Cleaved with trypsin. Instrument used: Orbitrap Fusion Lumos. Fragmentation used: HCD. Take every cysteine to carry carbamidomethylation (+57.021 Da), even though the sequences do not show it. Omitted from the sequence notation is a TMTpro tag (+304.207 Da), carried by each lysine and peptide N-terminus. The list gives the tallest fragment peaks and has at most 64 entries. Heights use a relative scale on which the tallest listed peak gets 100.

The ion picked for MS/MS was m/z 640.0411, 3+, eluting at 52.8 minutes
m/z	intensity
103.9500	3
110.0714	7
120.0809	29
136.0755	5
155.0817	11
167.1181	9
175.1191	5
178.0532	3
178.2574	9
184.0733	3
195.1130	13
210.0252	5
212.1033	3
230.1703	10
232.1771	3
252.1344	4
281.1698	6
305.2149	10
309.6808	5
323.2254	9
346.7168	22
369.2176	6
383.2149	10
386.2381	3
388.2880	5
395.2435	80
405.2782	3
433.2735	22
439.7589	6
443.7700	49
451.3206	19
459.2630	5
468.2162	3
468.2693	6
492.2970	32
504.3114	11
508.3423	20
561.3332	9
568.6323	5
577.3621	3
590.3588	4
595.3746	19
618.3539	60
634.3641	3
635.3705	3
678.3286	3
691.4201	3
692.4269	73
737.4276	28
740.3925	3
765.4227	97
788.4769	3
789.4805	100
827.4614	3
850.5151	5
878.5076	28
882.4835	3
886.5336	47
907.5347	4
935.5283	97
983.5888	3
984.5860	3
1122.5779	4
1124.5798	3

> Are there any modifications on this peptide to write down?
No reportable modification.

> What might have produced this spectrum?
{"QAGGFLGPPPPSGK": 0.99}

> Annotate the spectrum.
120.0809 (imm. F) | 155.0817 (internal-GP) | 167.1181 (internal-PP-CO) | 195.1130 (internal-PP) | 252.1344 (internal-GPP) | 305.2149 (whole tag) | 346.7168 (y4²⁺) | 386.2381 (y5-H2O²⁺) | 395.2435 (y5²⁺) | 405.2782 (a1) | 433.2735 (b1) | 443.7700 (y6²⁺) | 451.3206 (y1) | 492.2970 (y7²⁺) | 504.3114 (b2) | 508.3423 (y2) | 561.3332 (b3) | 577.3621 (y3-H2O) | 590.3588 (a4) | 595.3746 (y3) | 618.3539 (b4) | 634.3641 (precursor-NH3³⁺) | 692.4269 (y4) | 737.4276 (a5) | 765.4227 (b5) | 789.4805 (y5) | 850.5151 (a6) | 878.5076 (b6) | 886.5336 (y6) | 907.5347 (a7) | 935.5283 (b7) | 983.5888 (y7) | 984.5860 (y7 M+1)